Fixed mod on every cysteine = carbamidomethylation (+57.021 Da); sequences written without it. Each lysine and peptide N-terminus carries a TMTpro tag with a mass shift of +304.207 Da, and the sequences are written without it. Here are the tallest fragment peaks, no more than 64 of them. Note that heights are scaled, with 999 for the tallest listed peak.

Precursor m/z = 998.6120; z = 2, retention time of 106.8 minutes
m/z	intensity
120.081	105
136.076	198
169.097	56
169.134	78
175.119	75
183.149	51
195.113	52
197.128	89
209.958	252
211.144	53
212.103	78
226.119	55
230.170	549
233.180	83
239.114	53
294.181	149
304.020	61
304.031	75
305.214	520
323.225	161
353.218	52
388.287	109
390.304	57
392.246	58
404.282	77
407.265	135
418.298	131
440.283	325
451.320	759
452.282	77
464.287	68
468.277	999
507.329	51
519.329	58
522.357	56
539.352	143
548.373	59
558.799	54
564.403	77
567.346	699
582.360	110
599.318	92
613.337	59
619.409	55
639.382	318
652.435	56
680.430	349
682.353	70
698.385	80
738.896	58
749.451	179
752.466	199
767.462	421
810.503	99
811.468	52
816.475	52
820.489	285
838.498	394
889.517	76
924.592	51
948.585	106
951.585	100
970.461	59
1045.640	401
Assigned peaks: y1 +K at 451.320, y2 +M at 582.360, y3 +G at 639.382, y4 +L at 752.466, y6 +PV at 948.585, y7 +P at 1045.640, b1 +Y at 468.277, b2 +V at 567.346, b3 +I at 680.430, b4 +S at 767.462, b5 +A at 838.498, b6 +I at 951.585, b4-H2O at 749.451, b5-H2O at 820.489, a1 at 440.283, a2 at 539.352, a3 at 652.435, a5 at 810.503, internal-PV-CO at 169.134, internal-IP-CO at 183.149, internal-PP at 195.113, internal-PV at 197.128, internal-IP at 211.144, internal-PPV at 294.181, internal-IPPV at 407.265, internal-PPVLG at 464.287, imm(Y) at 136.076, whole tag at 305.214
Possible sequences:
- YVISAIPPVLGMK - near certain, 99%
PTMs: only the fixed ones | Elemental formula: C82[13C]14H160N16[15N]4O22S | Intensity explained: 69% | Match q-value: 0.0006 | Protein: Amine oxidase [flavin-containing] B (Maob, P19643) | Taxon: Rattus norvegicus | Precursor neutral mass: 1995.209 Da | Order not fixed by the main ion series: P8-V9

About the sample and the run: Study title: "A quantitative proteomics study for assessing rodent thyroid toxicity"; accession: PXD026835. Organism(s): Rattus norvegicus. Tissue lysed in RIPA buffer with inhibitors; SP3 digestion with trypsin; TMTpro 16-plex labelling; two fractions; nano-LC (UltiMate 3000, NanoMate ESI) on Q Exactive HF, top-15 data-dependent acquisition. Digested with trypsin. Setup: Q Exactive HF, HCD.